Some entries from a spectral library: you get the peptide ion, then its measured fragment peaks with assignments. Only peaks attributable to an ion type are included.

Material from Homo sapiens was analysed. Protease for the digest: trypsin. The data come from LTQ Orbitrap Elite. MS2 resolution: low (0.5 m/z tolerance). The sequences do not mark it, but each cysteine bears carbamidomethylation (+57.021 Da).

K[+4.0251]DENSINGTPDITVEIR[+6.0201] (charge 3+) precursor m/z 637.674
294.20,729 = y2
423.50,1164 = y3 or b8-NH3++
431.84,497 = b8++
474.81,9999 = y8++
482.50,2029 = b9++
525.52,798 = y9++
545.02,791 = y10-H2O++
579.52,928 = b11-H2O++
602.02,1133 = y11-H2O++
623.45,2903 = y5
686.41,517 = b13-H2O++
691.47,1166 = b6
695.46,383 = b13++
736.52,1120 = y6
745.05,440 = b14++
805.52,598 = b7
851.53,726 = y7
862.55,414 = b8
946.61,374 = b9-NH3
948.66,5673 = y8
949.66,2031 = y8 iso1
963.56,3850 = b9
964.62,1335 = b9 iso1
Match confidence: 99%

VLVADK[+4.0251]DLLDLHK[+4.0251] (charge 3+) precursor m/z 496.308
185.11,897 = a2
213.11,939 = b2
371.78,441 = y6++
401.39,213 = y3
425.74,524 = y11+++
516.36,379 = y4
552.98,327 = y9++
588.47,1689 = y10++
628.95,908 = y11-H2O++
637.98,9999 = y11++
694.48,1064 = y12++
745.53,252 = b7
746.42,116 = b7 iso1
858.57,175 = b8
Match confidence: 99%

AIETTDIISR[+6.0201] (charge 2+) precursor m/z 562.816
185.03,793 = b2
268.10,1141 = y2
314.08,543 = b3
381.22,1413 = y3
387.17,220 = a4
415.21,571 = b4
470.72,1687 = y8++
494.26,537 = y4
498.20,699 = b5-H2O
553.65,9999 = p-H2O++
609.35,1526 = y5
610.46,195 = y5 iso1
631.25,380 = b6
710.39,1288 = y6
711.55,323 = y6 iso1
726.43,354 = b7-H2O
744.26,732 = b7
793.45,183 = y7-H2O
811.44,2541 = y7
812.45,220 = y7 iso1
839.37,241 = b8-H2O
857.40,738 = b8
922.46,523 = y8-H2O
940.49,4387 = y8
941.48,352 = y8 iso1
944.38,299 = b9
Match confidence: 99%

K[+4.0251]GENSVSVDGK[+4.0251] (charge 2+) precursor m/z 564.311
173.12,101 = b2-NH3
208.01,2793 = y2
301.15,157 = b3-H2O
319.08,309 = b3
323.08,737 = y3
416.14,302 = b4-NH3
422.28,418 = y4
555.70,9999 = p-H2O++
608.34,608 = y6
619.26,503 = b6
689.30,278 = b7-NH3
695.40,677 = y7
706.36,262 = b7
787.34,251 = b8-H2O
805.35,942 = b8
806.43,217 = b8 iso1
809.37,710 = y8
810.44,259 = y8 iso1
902.43,366 = b9-H2O
903.42,600 = b9-NH3
920.45,6728 = b9
921.48,2286 = b9 iso1
938.50,493 = y9
995.46,3269 = y10
996.47,1416 = y10 iso1
Match confidence: 99%

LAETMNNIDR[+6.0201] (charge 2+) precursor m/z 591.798
181.04,546 = y1
185.03,787 = b2
279.06,426 = y2-NH3
296.10,1421 = y2 or b3-H2O
314.11,1022 = b3
409.22,1059 = y3
415.13,588 = b4
490.78,2842 = y8-H2O++
499.61,4321 = y8++
582.91,9999 = p-H2O++
637.33,4301 = y5
756.37,1699 = b7-H2O
757.42,918 = b7-H2O iso1
768.46,3188 = y6
869.44,4353 = y7
887.36,494 = b8
980.46,459 = y8-H2O
998.49,3469 = y8
999.49,437 = y8 iso1
1002.48,442 = b9
Match confidence: 99%